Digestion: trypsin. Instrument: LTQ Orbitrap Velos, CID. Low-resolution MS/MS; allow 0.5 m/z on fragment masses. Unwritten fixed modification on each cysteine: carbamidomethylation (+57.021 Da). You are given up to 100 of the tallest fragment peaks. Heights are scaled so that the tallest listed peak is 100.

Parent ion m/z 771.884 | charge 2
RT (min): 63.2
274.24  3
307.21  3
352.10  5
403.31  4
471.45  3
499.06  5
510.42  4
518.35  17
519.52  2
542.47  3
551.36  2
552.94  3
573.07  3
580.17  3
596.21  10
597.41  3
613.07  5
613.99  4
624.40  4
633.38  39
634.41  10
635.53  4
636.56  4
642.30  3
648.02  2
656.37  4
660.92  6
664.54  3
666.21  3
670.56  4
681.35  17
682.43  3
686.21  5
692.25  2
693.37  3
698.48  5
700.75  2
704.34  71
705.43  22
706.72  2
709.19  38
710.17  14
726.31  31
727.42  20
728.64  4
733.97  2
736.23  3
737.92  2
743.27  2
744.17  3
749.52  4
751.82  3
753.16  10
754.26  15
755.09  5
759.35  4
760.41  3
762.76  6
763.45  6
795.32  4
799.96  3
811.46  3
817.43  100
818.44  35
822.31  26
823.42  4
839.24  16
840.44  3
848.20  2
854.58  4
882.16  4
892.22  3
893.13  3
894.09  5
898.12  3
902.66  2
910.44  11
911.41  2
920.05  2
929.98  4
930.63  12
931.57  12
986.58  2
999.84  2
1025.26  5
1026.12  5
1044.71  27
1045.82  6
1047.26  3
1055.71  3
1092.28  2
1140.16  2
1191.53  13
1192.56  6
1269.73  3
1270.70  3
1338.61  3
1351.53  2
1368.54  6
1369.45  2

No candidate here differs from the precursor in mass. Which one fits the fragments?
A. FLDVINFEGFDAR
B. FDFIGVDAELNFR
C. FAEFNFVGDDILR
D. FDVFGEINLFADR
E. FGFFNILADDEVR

Pick E, FGFFNILADDEVR.

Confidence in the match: confident, 99%
Identified fragments:
ion	m/z
y2	274.24
b3	352.10
y3	403.31
y4	518.35
y4 13C	519.52
b5-NH3	596.21
y5	633.38
y5 13C	634.41
y6	704.34
y6 13C	705.43
b6	726.31
y7	817.43
y7 13C	818.44
b7-NH3	822.31
b7-NH3 13C	823.42
b7	839.24
b8	910.44
b8 13C	911.41
y8	930.63
y9	1044.71
y9 13C	1045.82
y10	1191.53
y10 13C	1192.56
b11	1269.73
y11	1338.61
b12	1368.54
b12 13C	1369.45